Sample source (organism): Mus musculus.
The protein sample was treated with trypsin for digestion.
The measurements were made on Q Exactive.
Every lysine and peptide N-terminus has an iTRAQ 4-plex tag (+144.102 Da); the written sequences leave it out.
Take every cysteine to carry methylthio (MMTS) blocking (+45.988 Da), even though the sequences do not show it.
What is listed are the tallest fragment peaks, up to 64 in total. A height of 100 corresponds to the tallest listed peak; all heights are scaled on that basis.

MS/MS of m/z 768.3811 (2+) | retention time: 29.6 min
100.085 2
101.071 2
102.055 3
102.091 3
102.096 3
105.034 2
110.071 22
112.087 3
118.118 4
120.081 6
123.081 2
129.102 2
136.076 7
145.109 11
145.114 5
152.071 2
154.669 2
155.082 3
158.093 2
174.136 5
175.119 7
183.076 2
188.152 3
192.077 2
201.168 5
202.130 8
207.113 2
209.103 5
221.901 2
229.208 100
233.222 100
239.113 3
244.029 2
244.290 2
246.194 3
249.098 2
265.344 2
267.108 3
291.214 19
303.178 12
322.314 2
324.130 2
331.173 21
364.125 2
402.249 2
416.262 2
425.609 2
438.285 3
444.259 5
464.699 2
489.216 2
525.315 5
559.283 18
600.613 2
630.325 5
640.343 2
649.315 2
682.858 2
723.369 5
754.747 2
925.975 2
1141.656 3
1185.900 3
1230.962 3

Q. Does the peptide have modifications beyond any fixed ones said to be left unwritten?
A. No modification to report.

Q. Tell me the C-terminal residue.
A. Lysine, i.e. K.

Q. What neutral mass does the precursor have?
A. Computed: 1534.748 Da. Method: (m/z − 1.00728) × 2.

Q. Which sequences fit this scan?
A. GEIDAHEDSFK
Chance of being right: 0.99

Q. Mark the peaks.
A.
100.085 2 n/a
101.071 2 n/a
102.055 3 imm. E
102.091 3 n/a
102.096 3 n/a
105.034 2 n/a
110.071 22 imm. H
112.087 3 n/a
118.118 4 n/a
120.081 6 imm. F
123.081 2 n/a
129.102 2 n/a
136.076 7 n/a
145.109 11 intact tag
145.114 5 n/a
152.071 2 n/a
154.669 2 n/a
155.082 3 n/a
158.093 2 n/a
174.136 5 a(1)
175.119 7 n/a
183.076 2 n/a
188.152 3 n/a
192.077 2 n/a
201.168 5 n/a
202.130 8 b(1)
207.113 2 n/a
209.103 5 n/a
221.901 2 n/a
229.208 100 n/a
233.222 100 n/a
239.113 3 n/a
244.029 2 n/a
244.290 2 n/a
246.194 3 n/a
249.098 2 n/a
265.344 2 n/a
267.108 3 n/a
291.214 19 y(1)
303.178 12 a(2)
322.314 2 n/a
324.130 2 internal DAH
331.173 21 b(2)
364.125 2 n/a
402.249 2 n/a
416.262 2 a(3)
425.609 2 n/a
438.285 3 y(2)
444.259 5 b(3)
464.699 2 n/a
489.216 2 n/a
525.315 5 y(3)
559.283 18 b(4)
600.613 2 n/a
630.325 5 b(5)
640.343 2 y(4)
649.315 2 n/a
682.858 2 n/a
723.369 5 n/a
754.747 2 n/a
925.975 2 n/a
1141.656 3 n/a
1185.900 3 n/a
1230.962 3 n/a